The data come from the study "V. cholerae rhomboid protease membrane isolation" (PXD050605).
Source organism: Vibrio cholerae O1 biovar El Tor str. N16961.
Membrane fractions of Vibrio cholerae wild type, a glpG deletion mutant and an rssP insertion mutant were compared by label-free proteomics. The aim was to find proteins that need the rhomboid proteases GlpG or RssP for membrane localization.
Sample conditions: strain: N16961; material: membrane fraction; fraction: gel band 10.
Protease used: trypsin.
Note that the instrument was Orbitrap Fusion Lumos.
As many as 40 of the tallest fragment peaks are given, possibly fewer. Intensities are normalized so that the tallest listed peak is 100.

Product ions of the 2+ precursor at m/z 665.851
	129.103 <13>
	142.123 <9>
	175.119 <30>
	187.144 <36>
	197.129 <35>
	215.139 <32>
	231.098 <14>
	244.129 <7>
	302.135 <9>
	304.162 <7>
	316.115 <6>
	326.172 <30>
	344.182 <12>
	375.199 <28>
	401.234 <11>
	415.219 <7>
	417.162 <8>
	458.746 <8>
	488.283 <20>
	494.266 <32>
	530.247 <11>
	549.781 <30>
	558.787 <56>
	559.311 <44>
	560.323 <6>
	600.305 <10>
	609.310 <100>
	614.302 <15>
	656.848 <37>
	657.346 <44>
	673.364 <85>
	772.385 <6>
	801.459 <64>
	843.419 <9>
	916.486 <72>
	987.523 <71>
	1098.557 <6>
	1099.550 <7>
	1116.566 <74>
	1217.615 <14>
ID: LSDVIEQELER, leaning
Labelled peaks:
y1+ 175.119
internal SDV 302.135
y2+ 304.162
b4+ 415.219
y7++ 458.746
y10-H2O++ 600.305
y10++ 609.310
precursor-H2O++ 656.848
b6+ 657.346
y7+ 916.486
y10+ 1217.615